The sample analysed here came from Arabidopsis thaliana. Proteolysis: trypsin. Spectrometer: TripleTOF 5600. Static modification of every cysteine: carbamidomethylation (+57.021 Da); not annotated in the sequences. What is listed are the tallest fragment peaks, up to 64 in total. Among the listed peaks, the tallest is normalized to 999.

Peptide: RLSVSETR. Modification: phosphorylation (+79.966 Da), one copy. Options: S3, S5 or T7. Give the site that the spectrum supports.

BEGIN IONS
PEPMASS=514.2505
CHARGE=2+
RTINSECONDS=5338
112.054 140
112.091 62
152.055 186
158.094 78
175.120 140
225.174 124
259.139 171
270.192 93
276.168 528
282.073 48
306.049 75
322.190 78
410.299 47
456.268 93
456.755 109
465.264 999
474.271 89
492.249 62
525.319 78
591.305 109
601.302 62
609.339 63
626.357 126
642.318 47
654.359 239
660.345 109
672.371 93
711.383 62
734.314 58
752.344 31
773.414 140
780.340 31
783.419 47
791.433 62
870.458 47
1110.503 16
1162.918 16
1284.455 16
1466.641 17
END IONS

The modified site is S3, giving RLS[+79.9663]VSETR. For y4 at 492.249 and y5 at 591.305, S3 gives a match and placement on S5 gives none. S3 fits y2 at 276.168, y4 at 492.249 and y5 at 591.305; the alternative, T7, fails to.

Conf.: 0.98
Fragment ions: 158.094 [y1-NH3] | 175.120 [y1] | 259.139 [y2-NH3] | 270.192 [b2] | 276.168 [y2] | 465.264 [parent-H3PO4²⁺] | 492.249 [y4] | 525.319 [b5-H3PO4] | 591.305 [y5] | 654.359 [b6-H3PO4] | 660.345 [y6-H3PO4] | 734.314 [b6-H2O] | 752.344 [b6] | 773.414 [y7-H3PO4]